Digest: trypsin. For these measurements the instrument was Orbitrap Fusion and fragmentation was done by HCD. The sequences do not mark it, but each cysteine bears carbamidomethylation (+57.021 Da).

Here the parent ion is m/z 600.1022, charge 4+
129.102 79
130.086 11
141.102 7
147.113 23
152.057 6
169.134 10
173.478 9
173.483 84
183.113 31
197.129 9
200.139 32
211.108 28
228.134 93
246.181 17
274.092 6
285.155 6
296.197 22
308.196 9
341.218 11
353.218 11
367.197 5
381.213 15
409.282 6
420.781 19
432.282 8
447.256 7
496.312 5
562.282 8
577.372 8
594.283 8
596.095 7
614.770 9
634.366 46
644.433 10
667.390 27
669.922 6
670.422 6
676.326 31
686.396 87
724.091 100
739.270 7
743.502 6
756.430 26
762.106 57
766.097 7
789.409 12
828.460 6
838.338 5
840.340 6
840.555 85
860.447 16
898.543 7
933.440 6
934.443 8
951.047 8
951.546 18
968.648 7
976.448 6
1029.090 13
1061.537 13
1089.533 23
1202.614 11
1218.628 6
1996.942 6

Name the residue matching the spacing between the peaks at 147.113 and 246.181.
The spacing comes out at 99.068. That corresponds to valine (V), residue mass 99.068.

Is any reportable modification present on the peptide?
No, nothing to report.

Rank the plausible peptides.
LNLGVGAYRDEQLKPVVLSVVK, almost certain

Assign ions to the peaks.
724.091 -> y20^3 | 228.134 -> b2 | 686.396 -> y19^3 | 840.555 -> y8 | 129.102 -> y1-18 | 762.106 -> y21^3 | 634.366 -> y17^3 | 200.139 -> a2 | 211.108 -> b2-17 | 667.390 -> y18^3 | 147.113 -> y1 | 296.197 -> internal PVV | 420.781 -> y8^2 | 246.181 -> y2 | 381.213 -> b4-17 | 1029.090 -> y19^2 | 130.086 -> y1-17 | 341.218 -> b3 | 644.433 -> y6 | 169.134 -> internal PV-28 | 197.129 -> internal PV | 951.047 -> y17^2 | 432.282 -> y4 | 968.648 -> y9 | 285.155 -> internal NLG | 409.282 -> internal PVVL | 743.502 -> y7 | 670.422 -> y12^2 M+1 | 669.922 -> y12^2 | 496.312 -> internal PVVLS

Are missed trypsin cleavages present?
Yes, 1: after R9.

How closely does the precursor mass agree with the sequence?
The calculated value is m/z 600.1021, and the resulting error is +0.2 ppm.

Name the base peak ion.
You are looking at y20^3 at m/z 724.091, which corresponds to the last 20 residues (LGVGAYRDEQLKPVVLSVVK), charge 3+.